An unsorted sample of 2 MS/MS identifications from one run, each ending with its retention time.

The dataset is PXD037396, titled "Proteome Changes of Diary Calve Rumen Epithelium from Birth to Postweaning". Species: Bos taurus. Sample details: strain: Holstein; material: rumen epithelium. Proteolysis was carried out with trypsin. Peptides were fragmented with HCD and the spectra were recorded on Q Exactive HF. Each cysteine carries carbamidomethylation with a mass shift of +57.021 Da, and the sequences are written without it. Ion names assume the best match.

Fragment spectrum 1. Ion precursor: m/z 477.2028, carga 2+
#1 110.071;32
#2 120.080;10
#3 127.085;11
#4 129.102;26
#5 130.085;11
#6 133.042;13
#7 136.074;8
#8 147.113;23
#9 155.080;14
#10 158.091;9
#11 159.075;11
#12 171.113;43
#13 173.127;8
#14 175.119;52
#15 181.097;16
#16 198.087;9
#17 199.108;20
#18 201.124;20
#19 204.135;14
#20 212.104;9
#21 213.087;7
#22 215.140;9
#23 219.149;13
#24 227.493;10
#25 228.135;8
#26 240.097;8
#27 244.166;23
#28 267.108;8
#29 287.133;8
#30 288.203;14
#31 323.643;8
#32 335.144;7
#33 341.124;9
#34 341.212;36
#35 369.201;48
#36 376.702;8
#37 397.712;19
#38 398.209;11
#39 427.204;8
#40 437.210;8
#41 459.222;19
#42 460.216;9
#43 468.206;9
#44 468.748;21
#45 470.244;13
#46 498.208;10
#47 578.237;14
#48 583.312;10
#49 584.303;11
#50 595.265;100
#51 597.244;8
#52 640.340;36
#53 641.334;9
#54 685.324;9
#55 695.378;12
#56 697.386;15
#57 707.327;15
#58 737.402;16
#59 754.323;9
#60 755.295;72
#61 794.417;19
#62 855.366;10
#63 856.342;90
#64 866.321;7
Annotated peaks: y1 175.12 | y2 335.14 | y3 498.21 | y4 595.27 | y5 755.30 | y6 856.34 | b2 199.11 | y1-NH3 158.09 | y4-NH3 578.24 | b2-H2O 181.10 | b3-H2O 341.12 | a2 171.11 | immonium C(cam) 133.04 | immonium Y 136.07
What it could be:
#1 PTCPYCR 99%
Recorded at 10.1 min

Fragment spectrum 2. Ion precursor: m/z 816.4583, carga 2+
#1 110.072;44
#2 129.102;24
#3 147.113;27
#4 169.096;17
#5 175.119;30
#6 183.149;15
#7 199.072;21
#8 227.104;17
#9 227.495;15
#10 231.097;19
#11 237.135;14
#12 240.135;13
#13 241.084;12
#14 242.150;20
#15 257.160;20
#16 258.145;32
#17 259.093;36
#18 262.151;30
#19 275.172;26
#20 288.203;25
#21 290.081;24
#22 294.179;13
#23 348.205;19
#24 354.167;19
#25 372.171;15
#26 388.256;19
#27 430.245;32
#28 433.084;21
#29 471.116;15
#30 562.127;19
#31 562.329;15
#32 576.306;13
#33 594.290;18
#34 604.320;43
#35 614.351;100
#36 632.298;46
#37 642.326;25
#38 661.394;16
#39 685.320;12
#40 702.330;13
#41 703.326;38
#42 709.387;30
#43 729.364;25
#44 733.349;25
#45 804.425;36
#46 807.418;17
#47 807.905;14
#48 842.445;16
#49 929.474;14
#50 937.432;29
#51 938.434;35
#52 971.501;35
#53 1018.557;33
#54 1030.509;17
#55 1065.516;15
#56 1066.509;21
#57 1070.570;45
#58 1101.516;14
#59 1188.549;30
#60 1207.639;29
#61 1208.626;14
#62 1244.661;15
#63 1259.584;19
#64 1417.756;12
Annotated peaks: y1 147.11 | y2 275.17 | y3 388.26 | y5 614.35 | y6 729.36 | y8 971.50 | y9 1070.57 | y10 1207.64 | y10²⁺ 604.32 | y12 1417.76 | y12²⁺ 709.39 | b5 562.33 | b6 661.39 | b9 1018.56 | b11 1244.66 | y1-H2O 129.10 | y2-H2O 257.16 | y2-NH3 258.15 | b3-H2O 294.18 | internal PLH 348.21 | immonium H 110.07
What it could be:
#1 LTPLHVEIDPEIQK 99%
Recorded at 38.3 min